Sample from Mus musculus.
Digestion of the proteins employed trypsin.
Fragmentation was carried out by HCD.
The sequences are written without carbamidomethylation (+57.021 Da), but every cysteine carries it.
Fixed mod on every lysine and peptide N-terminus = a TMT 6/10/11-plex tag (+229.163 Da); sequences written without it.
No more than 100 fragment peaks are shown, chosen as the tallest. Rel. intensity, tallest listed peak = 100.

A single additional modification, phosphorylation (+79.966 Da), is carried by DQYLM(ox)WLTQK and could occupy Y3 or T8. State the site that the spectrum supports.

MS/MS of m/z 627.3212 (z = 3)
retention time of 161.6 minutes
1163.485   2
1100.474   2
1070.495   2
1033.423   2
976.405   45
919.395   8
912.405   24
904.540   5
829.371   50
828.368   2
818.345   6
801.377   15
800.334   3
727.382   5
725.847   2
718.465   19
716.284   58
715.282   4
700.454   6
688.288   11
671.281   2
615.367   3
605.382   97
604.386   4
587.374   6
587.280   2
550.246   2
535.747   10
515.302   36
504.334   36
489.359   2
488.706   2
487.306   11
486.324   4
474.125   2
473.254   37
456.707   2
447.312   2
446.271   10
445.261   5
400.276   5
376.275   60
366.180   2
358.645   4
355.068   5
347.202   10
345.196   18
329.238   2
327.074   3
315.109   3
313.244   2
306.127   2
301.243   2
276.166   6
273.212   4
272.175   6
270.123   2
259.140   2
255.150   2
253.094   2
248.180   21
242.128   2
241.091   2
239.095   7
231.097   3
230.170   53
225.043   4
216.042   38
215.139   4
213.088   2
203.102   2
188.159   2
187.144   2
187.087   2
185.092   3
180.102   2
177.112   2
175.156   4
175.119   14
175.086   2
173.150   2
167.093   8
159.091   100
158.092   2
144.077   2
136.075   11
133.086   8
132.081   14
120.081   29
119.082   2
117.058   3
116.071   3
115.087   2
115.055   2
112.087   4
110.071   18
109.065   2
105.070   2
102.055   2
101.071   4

The site turns out to be Y3: DQY(ph)LM(ox)WLTQK. Take y3 at 605.382, b3 at 716.284 and b4 at 829.371: this evidence fits Y3 and not T8.

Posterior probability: 99%
Assignments: Q immonium at 101.071, Y immonium at 136.075, W immonium at 159.091, internal LT-CO at 187.144, internal LT at 215.139, Y(ph) immonium at 216.042, intact tag at 230.170, b1 at 345.196, y1 at 376.275, a2 at 445.261, b2 at 473.254, y2-H2O at 486.324, y2-NH3 at 487.306, y2 at 504.334, y3-H2O at 587.374, y3 at 605.382, a3 at 688.288, y4-H2O at 700.454, b3 at 716.284, y4 at 718.465, a4 at 801.377, b4 at 829.371, y5 at 904.540, b5-CH4SO at 912.405, b5 at 976.405